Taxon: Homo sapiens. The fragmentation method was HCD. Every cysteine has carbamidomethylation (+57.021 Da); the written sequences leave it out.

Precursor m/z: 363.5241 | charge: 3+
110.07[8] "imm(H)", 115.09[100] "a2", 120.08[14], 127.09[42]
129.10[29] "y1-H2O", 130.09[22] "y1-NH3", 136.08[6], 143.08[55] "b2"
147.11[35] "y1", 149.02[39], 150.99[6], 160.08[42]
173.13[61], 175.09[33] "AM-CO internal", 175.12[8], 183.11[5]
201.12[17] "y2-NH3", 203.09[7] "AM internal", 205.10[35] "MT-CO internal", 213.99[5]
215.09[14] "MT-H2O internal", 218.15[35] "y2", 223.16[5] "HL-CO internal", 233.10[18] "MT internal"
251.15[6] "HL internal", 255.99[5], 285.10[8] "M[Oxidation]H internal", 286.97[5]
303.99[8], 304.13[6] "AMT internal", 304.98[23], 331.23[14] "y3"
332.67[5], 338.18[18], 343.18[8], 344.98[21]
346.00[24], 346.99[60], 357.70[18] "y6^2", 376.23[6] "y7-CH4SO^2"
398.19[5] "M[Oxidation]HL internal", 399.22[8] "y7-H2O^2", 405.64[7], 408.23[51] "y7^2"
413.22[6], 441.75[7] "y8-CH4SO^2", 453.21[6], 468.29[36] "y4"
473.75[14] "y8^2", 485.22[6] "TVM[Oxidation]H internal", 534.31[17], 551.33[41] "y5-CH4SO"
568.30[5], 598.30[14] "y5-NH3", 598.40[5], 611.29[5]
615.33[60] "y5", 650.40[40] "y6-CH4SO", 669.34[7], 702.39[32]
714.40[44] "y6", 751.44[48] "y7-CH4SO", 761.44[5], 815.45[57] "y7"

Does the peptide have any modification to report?
Yes, report oxidation on M6.

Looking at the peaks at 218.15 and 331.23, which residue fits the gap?
The residue mass of leucine or isoleucine (L/I) is 113.08, which matches the gap of 113.08.

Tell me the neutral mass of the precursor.
In daltons, 1087.550, from (m/z − 1.00728) × 3.

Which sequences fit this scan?
AAMTVM[Oxidation]HLAK
Certainty: high, 99%

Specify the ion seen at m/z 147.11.
The ion y1 gives the peak at m/z 147.11; it corresponds to the last residue (K), charge 1+.

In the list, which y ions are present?
y1, y2, y3, y4, y5, y6, y7 and y8.

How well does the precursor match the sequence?
Calculated m/z: 363.5246; error: -1.2 ppm.